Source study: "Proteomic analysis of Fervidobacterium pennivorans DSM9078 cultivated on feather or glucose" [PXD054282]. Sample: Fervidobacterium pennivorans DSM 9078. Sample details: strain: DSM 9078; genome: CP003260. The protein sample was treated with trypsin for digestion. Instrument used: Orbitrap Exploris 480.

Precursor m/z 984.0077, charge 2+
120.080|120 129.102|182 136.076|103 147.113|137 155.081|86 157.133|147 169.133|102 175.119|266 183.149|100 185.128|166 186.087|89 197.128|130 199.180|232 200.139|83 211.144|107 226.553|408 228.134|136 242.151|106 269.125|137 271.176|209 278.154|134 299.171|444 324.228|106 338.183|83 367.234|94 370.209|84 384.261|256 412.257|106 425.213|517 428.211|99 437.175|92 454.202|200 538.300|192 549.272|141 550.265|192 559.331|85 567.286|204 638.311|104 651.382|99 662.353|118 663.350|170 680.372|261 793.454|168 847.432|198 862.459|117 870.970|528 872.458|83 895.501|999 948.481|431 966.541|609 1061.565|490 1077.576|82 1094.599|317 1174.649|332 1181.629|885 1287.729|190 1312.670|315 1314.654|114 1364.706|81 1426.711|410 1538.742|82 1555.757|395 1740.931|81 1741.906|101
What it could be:
* LAGGIENMSQAPFLISYR | uncertain
* LAGGIENMSQAPFLLSYR | uncertain
Measured neutral mass: 1966.001 Da
What each peak is for the first candidate: immonium F (120.08) | immonium Y (136.08) | a2 (157.13) | y1 (175.12) | b2 (185.13) | int AGG (186.09) | int GGI (228.13) | b3 (242.15) | a4 (271.18) | b4 (299.17) | y2 (338.18) | a5 (384.26) | b5 (412.26) | y3 (425.21) | y4 (538.30) | b7-NH3 (638.31) | y5 (651.38) | y7 (895.50) | y8 (966.54) | y9-NH3 (1077.58) | y9 (1094.60) | y10 (1181.63) | y11 (1312.67) | y12 (1426.71) | y13-NH3 (1538.74) | y13 (1555.76)